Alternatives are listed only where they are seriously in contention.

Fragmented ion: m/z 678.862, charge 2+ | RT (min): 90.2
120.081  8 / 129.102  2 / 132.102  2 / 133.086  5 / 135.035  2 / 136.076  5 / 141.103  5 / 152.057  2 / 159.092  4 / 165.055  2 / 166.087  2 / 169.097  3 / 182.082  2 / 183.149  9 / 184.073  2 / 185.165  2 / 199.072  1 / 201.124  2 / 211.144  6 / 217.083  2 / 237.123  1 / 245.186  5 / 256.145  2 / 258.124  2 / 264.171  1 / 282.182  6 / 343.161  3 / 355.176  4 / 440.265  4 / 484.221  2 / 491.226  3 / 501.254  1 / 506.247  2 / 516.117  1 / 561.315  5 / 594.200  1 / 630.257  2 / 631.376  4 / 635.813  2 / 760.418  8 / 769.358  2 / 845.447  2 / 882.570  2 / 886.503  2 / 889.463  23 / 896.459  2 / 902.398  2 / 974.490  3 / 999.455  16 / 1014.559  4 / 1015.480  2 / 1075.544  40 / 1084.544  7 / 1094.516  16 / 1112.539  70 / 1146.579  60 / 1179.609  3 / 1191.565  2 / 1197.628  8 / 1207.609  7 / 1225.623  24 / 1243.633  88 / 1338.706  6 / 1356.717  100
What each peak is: {"y1": 132.102, "y2": 245.186, "y5": 631.376, "y6": 760.418, "y7": 889.463, "y8": 1075.544, "y9": 1146.579, "y10": 1243.633, "b2": 211.144, "b3": 282.182, "b8(2+)": 506.247, "b9": 1112.539, "b10": 1225.623, "b3-18": 264.171, "b10-18": 1207.609, "a2": 183.149, "a9": 1084.544, "a10": 1197.628, "precursor": 1356.717, "internal PA-28": 141.103, "internal PA": 169.097, "internal AW": 258.124, "internal PAW": 355.176, "internal PAWE": 484.221, "internal PAWEER": 769.358, "imm W": 159.092}
Sequence: LPAWEERETIL
ID confidence: 0.99
Alternative assignments: none close
Formula: C62H97N15O19
Monoisotopic mass: 1355.7085 Da
Explained intensity: 79%
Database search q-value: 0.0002
Protein: Putative ATP-dependent RNA helicase DHX57 (DHX57, Q6P158)
Order taken from the database: R7-E8

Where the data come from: Sample origin: Homo sapiens. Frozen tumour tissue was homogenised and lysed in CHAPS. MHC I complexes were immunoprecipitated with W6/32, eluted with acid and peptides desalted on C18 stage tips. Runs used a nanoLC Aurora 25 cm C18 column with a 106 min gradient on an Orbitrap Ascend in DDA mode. Sample conditions: material: primary tumor tissue (large intestine); clinical group: colorectal adenocarcinoma; extract: HLA class I peptides (W6/32 immunoprecipitation). There was no protease digestion in this experiment. Instrument: Orbitrap Ascend.